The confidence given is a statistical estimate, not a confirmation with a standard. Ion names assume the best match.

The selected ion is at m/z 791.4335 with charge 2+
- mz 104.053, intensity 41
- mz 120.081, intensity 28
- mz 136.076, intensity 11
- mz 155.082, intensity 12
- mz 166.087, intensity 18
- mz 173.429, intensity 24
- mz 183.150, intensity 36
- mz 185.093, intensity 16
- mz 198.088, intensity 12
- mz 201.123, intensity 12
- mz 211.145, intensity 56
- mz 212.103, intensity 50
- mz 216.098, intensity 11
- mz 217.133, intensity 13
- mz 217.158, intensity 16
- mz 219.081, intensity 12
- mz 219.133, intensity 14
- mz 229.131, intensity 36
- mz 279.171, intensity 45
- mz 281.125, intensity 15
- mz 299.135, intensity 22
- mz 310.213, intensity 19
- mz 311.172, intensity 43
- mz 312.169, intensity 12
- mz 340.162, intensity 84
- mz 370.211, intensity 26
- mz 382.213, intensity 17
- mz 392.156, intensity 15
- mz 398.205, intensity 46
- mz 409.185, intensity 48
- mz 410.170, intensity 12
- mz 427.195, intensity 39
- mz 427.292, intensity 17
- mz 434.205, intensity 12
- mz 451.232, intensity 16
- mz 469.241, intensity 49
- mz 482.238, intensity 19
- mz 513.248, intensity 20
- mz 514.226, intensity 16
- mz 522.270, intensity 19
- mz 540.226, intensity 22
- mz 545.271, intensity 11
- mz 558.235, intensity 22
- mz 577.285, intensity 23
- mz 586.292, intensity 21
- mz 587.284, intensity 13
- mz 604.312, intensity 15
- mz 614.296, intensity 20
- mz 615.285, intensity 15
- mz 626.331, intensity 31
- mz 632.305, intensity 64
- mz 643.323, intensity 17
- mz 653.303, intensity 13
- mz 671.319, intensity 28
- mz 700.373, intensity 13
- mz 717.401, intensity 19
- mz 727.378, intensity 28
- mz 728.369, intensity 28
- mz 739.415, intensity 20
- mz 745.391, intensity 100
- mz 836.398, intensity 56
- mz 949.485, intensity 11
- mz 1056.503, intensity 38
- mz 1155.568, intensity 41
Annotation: {"y2 +VV": 217.158, "y4 +PL": 427.292, "b4": 513.248, "b5 +I": 626.331, "b6 +L": 739.415, "b9 +SDD": 1056.503, "b10 +V": 1155.568, "immonium F": 120.081}
Interpretation: FIDHILSDDVPLVV (0.90)
Formula: C74H116N16O22 | Error: +4.7 ppm | Cleavages seen: 6 of 13 | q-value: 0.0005 | Order not fixed by the main ion series: F1-H4, S7-D9, P11-L12

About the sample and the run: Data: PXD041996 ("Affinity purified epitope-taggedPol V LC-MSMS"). The sample is from Arabidopsis thaliana. The peptides come from proteins digested with trypsin. Instrument = Q Exactive; fragmentation = HCD.